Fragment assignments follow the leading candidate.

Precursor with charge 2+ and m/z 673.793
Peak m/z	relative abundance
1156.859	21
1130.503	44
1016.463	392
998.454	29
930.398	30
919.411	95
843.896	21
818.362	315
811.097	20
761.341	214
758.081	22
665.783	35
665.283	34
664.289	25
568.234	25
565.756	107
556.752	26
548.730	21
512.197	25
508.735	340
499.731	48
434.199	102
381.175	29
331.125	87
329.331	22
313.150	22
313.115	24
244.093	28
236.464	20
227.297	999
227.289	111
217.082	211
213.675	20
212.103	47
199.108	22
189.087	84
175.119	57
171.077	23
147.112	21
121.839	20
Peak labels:
- 175.119: y(1) +R
- 434.199: y(4) +GSD
- 664.289: y(6) +TE
- 761.341: y(7) +P
- 381.175: y(7)++
- 818.362: y(8) +G
- 919.411: y(9) +T
- 1016.463: y(10) +P
- 508.735: y(10)++
- 1130.503: y(11) +N
- 565.756: y(11)++
- 217.082: b(2) +SE
- 331.125: b(3) +N
- 998.454: y(10)-H2O
- 499.731: y(10)-H2O++
- 556.752: y(11)-H2O++
- 313.115: b(3)-H2O
- 512.197: b(5)-NH3
- 568.234: b(6)-H2O
- 189.087: a(2)
- 665.283: precursor-NH3++
- 199.108: int PT
- 212.103: int NP
- 244.093: int EN
- 313.150: int NPT
- 665.783: precursor-NH3++ isotope
Best match: SENPTGPTEGSDR 99%
Modifications: none; Share of listed intensity explained: 64%; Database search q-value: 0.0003; Species: Homo sapiens; Residues whose order the peaks leave open: S1-E2, T8-E9, G10-D12

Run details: The sample was taken from Homo sapiens. Digest: trypsin. The spectra come from Orbitrap Exploris 480, and fragmentation was by HCD.